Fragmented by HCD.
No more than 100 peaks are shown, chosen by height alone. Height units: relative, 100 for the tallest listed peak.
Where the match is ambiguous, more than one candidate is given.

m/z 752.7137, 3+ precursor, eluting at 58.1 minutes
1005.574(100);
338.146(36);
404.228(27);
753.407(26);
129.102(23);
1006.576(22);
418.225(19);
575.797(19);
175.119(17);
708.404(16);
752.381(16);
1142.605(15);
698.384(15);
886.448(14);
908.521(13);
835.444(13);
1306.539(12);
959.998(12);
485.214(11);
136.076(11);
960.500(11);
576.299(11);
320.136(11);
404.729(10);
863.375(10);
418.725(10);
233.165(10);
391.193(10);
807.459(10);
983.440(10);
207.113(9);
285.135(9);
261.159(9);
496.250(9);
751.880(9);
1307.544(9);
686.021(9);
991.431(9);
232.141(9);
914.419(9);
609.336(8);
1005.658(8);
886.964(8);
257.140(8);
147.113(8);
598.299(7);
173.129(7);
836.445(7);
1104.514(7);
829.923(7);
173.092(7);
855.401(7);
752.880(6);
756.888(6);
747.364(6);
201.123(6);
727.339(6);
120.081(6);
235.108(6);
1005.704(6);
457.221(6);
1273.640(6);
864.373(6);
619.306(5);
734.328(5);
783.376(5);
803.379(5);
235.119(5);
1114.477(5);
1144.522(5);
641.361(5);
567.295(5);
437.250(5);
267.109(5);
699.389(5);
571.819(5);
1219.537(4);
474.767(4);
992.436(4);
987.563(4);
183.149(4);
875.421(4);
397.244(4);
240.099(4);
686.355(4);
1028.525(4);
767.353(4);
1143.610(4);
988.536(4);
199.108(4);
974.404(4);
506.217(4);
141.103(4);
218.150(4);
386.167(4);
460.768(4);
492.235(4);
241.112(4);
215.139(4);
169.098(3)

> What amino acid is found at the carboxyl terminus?
It is arginine (R).

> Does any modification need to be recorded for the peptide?
No reportable modification.

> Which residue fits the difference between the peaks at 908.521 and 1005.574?
The peaks are 97.053 apart, matching proline (P) with residue mass 97.053.

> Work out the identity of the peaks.
175.119 y1 +R, 496.250 y4 +SAY, 609.336 y5 +I, 708.404 y6 +V, 908.521 y8 +TV, 1005.574 y9 +P, 571.819 y10²⁺ +H, 829.923 y14²⁺, 959.998 y16²⁺ +FL, 1028.525 y17²⁺ +H, 686.021 y17³⁺, 338.146 b3 +AEH, 485.214 b4 +F, 598.299 b5 +L, 727.339 b6 +E, 855.401 b7 +Q, 492.235 b8²⁺ +Q, 987.563 y9-H2O, 988.536 y9-NH3, 756.888 y13-NH3²⁺, 320.136 b3-H2O, 173.092 a2, 457.221 a4, 173.129 int TV-CO, 199.108 int PT, 201.123 int TV, 207.113 int AY-CO, 233.165 int FL-CO, 235.108 int AY, 235.119 int HP, 257.140 int HF-CO, 261.159 int FL, 267.109 int EH, 285.135 int HF, 386.167 int EQQ, 397.244 int PTVV, 120.081 imm(F), 136.076 imm(Y), 686.355 y17³⁺ M+1, 960.500 y16²⁺ M+1, 1006.576 y9 M+1

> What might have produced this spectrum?
AEHFLEQQMHPTVVISAYR (very high)